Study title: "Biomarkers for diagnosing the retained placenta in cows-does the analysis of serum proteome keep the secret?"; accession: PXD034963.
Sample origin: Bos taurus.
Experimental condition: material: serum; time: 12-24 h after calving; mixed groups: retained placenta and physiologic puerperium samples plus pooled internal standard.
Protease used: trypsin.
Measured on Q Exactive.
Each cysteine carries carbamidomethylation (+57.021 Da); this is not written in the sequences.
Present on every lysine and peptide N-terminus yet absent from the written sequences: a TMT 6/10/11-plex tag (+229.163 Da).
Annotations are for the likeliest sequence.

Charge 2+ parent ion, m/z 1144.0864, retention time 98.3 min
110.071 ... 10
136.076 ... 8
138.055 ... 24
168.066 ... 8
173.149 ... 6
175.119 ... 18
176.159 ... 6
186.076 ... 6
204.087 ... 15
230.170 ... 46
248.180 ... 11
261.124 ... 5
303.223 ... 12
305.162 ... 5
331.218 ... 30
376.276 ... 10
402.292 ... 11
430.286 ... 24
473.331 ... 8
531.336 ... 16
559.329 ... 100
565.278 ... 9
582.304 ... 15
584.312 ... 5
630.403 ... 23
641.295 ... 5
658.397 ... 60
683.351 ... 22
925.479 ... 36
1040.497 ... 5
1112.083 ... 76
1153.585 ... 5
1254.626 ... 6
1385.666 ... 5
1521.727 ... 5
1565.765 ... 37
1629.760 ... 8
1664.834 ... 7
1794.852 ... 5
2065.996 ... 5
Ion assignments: y1 +R (175.119) | y4 +PYF (582.304) | y5 +T (683.351) | y7 +LE (925.479) | y8 +D (1040.497) | y9 +L (1153.585) | y10 +T (1254.626) | y11 +M (1385.666) | y13 +PM[Oxidation] (1629.760) | b1 +T (331.218) | b2 +V (430.286) | b3 +E (559.329) | b4 +V (658.397) | y2-17 (305.162) | y4-17 (565.278) | y13-64 (1565.765) | y14-64 (1664.834) | a1 (303.223) | a2 (402.292) | a3 (531.336) | a4 (630.403) | parent-64^2 (1112.083) | int PY (261.124) | immonium Y (136.076) | cleaved tag (230.170)
Sequence: TVEVPM[Oxidation]MTLDLETPYFR
Estimated probability: 0.85
Competing matches: TVEVPMM[Oxidation]TLDLETPYFR (confidence 0.15)
Modifications: oxidation on M6; Formula: C100[13C]4H164N21[15N]O31S2; Monoisotopic mass: 2286.1479 Da; Precursor error: +4.5 ppm; Share of listed intensity explained: 82%; Bonds covered: 12 of 16; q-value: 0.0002; Measured neutral mass: 2286.158 Da; Order not shown by the fragments: P5-M6, L11-E12, P14-F16